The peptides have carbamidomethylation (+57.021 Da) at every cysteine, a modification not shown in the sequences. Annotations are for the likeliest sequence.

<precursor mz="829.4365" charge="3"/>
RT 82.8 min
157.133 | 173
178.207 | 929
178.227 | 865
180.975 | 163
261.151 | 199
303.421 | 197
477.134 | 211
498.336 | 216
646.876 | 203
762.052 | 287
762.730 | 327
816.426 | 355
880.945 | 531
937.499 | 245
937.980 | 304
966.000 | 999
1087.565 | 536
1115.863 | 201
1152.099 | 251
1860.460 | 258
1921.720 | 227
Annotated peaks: 157.133 = a2; 816.426 = y14++; 880.945 = y15++; 937.499 = y16++; 966.000 = y17++
Match: ALEK(gg)GIEILTDMSRPVELSDR, probability 60%
Measured neutral mass: 2485.288 Da

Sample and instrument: The sample was taken from Homo sapiens. The sample: strain: HEK293T; material: cells; genotype: mysterin ATPase mutant (K2426A/K2775A) overexpression; extract: K-ε-GG ubiquitin remnant peptide enrichment. The digest was prepared with trypsin. The measurements used Orbitrap Fusion Lumos as the mass spectrometer and HCD for fragmentation.